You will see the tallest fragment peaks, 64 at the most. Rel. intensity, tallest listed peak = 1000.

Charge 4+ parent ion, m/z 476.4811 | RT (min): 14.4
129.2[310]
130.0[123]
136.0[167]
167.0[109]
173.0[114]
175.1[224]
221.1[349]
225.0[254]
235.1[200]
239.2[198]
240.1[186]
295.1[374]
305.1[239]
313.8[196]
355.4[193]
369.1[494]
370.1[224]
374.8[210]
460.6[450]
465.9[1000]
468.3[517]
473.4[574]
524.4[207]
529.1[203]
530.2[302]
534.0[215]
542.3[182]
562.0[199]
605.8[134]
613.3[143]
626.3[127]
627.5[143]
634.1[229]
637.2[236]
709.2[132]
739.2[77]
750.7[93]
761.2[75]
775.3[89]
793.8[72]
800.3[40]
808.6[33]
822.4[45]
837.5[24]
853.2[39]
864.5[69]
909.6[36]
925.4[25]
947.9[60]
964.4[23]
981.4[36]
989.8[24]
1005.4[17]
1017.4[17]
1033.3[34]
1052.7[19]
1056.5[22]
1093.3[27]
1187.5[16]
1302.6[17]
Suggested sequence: [-17.0265]-QKYPHHATAIM[+15.9949]GHQER 98%
Elemental formula: C82H123N27O24S | Mass error: -0.1 ppm | Intensity explained: 24% | Cleavages seen: 8 of 15 | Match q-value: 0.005 | Precursor neutral mass: 1901.895 Da
Peaks accounted for: 136.0 is imm(Y), 175.1 is y1, 313.8 is y5++ or y8-H2O+++, 473.4 is b8++, 530.2 is y9++, 534.0 is b14+++, 626.3 is y5, 634.1 is y11++, 637.2 is b5, 750.7 is y13++, 800.3 is b14++, 1017.4 is b9

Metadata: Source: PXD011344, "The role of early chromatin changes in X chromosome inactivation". Taxon: Mus musculus. Recorded for this sample: strain: TX1072 female embryonic stem cell line or derived clone; material: embryonic stem cell nuclear extract; extract: anti-FLAG immunoprecipitation, on-bead digest. Proteins were subjected to digestion with trypsin. Instrument and fragmentation method: Orbitrap Fusion, HCD. Fragment masses are of low resolution, good to about 0.5 m/z.